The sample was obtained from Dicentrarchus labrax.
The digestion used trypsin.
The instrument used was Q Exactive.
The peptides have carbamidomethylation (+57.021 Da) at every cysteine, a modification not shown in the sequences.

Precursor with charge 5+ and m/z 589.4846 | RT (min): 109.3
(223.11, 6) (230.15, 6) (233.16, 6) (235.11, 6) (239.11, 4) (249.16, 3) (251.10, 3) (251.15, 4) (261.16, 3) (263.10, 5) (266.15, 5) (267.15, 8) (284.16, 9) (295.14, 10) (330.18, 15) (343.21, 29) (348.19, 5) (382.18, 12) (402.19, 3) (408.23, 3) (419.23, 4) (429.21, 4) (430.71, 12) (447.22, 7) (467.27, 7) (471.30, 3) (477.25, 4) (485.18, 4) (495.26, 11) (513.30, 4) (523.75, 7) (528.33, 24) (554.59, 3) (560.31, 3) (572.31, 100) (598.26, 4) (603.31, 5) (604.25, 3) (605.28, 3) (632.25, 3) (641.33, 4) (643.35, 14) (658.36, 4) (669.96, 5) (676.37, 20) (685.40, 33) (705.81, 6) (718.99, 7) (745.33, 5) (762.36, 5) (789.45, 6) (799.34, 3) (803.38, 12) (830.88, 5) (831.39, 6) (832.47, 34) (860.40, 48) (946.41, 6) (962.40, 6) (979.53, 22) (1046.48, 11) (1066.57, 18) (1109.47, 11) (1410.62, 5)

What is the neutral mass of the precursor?
In daltons, 2942.387, from (m/z − 1.00728) × 5.

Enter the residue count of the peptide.
Its length is 25 residues.

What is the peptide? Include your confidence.
TKPVSYLFDMTHLSNYWGCDGKPAR [99%]

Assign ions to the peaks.
b2	230.15
PVS-H2O internal	266.15
PVS internal	284.16
y3	343.21
y7²⁺	402.19
y8²⁺	430.71
PVSY internal	447.22
y4	471.30
DMTH internal	485.18
b5	513.30
y9²⁺	523.75
y5	528.33
PVSYL internal	560.31
y10²⁺	605.28
y6	643.35
b6-H2O	658.36
y17³⁺	669.96
b6	676.37
y12²⁺	705.81
y18³⁺	718.99
y13²⁺	762.36
b7	789.45
y7	803.38
y14²⁺	830.88
y14²⁺ M+1	831.39
y8	860.40
y9	1046.48
y12	1410.62

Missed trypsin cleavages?
None present.

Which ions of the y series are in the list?
y3, y4, y5, y6, y7, y8, y9, y10, y12, y13, y14, y17 and y18.

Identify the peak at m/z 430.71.
m/z 430.71 corresponds to y8²⁺, i.e. the last 8 residues (GCDGKPAR), charge 2+.

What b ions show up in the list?
b2, b5, b6 and b7.